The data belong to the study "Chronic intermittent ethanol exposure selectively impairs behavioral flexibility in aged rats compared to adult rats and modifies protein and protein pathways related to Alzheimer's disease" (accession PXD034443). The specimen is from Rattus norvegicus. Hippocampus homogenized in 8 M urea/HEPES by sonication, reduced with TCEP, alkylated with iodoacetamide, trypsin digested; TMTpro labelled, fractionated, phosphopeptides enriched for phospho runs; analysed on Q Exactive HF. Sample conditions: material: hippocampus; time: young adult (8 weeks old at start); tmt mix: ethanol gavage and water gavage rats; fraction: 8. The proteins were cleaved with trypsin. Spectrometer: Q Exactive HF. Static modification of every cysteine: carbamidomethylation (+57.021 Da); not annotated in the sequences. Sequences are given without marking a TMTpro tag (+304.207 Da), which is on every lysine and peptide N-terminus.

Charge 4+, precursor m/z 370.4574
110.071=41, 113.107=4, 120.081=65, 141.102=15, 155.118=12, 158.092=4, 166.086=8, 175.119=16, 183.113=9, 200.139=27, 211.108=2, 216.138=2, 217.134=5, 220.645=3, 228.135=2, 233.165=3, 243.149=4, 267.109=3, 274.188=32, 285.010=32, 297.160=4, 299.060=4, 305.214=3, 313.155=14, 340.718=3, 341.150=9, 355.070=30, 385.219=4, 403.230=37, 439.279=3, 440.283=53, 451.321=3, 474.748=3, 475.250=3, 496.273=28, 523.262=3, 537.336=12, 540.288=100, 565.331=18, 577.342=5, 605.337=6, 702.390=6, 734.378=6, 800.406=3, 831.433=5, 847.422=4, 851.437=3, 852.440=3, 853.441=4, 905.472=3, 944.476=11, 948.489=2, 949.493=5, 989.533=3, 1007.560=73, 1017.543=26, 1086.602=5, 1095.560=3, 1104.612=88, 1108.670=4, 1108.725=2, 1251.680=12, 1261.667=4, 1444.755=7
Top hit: NIFPYHEVR
Conf.: firm
Formula: C63[13C]7H104N16[15N]2O17; Mass error: +0.2 ppm; Explained intensity: 34%; Bonds covered: 5 of 8; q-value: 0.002; Organism: Rattus norvegicus; Observed mass: 1477.800 Da; Order not fixed by the main ion series: N1-F3, P4-Y5
Assigned peaks: y1 175.119; y2 274.188; y3 403.230; y4 540.288; y6 800.406; y1-NH3 158.092; y3-H2O 385.219; y4-NH3 523.262; immonium H 110.071; immonium F 120.081; tag ion 305.214